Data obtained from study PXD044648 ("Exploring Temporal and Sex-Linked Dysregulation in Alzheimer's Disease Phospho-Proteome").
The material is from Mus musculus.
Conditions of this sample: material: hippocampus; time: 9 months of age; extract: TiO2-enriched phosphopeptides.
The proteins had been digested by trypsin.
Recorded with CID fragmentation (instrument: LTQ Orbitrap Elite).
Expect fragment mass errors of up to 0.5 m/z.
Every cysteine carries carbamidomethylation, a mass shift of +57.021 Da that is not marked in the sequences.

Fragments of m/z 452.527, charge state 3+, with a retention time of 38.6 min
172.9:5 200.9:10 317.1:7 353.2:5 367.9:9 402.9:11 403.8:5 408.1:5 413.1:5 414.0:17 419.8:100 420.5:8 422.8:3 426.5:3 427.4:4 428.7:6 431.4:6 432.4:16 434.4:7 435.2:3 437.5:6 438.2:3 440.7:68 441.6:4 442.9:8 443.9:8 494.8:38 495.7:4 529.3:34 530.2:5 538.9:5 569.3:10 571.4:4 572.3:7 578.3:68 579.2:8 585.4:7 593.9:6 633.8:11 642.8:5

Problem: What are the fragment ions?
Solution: y5^2 at 317.1, y8^2 at 494.8, y9^2 at 578.3, y10^2 at 642.8, b2 at 200.9, b3 at 367.9, y9-98^2 at 529.3, y9-18^2 at 569.3, y10-18^2 at 633.8, a2 at 172.9, precursor-98^3 at 419.8

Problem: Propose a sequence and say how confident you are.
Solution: AES(+79.97)PEEVACRK (confidence 98%)

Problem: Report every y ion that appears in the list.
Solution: y5, y8, y9 and y10.

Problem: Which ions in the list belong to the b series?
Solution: b2 and b3.

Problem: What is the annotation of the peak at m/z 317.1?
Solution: m/z 317.1 = y5^2; the last 5 residues (VACRK), charge 2+.

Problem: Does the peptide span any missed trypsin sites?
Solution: 1: after R10.